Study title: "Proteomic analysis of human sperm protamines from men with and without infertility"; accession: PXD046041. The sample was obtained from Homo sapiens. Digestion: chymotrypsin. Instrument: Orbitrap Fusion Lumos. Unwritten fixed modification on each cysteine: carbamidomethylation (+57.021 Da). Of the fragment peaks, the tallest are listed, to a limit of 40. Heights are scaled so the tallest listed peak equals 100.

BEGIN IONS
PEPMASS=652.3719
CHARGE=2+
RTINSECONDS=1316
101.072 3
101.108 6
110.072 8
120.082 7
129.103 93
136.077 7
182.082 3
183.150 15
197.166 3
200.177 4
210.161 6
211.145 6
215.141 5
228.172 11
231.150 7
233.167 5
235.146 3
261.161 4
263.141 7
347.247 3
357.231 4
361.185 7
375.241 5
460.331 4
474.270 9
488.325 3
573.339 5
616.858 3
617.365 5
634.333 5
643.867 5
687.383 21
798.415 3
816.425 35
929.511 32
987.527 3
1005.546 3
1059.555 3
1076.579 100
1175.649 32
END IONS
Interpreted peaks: y3 +RDA (361.19), y4 +I (474.27), y5 +V (573.34), y6 +N (687.38), y7 +E (816.43), y8 +L (929.51), y9 +F (1076.58), y10 +V (1175.65), b2 +KV (228.17), b3 +F (375.24), b4 +L (488.33), b5 +E (617.37), y7-H2O (798.42), y9-NH3 (1059.56), b2-H2O (210.16), b2-NH3 (211.15), b3-H2O (357.23), a1 (101.11), a2 (200.18), a3 (347.25), a4 (460.33), precursor-NH3²⁺ (643.87), internal FL-CO (233.17), internal FL (261.16), F immonium (120.08)
Proposed sequence: KVFLENVIRDA (prob. 99%)
Mods: none; Chemical formula: C59H98N16O17; Theoretical neutral mass: 1302.7296 Da; Precursor error: -0.3 ppm; Bond coverage: 8 of 10; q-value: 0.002; Protein's organism: Homo sapiens; Measured neutral mass: 1302.729 Da; Order not fixed by the main ion series: R9-A11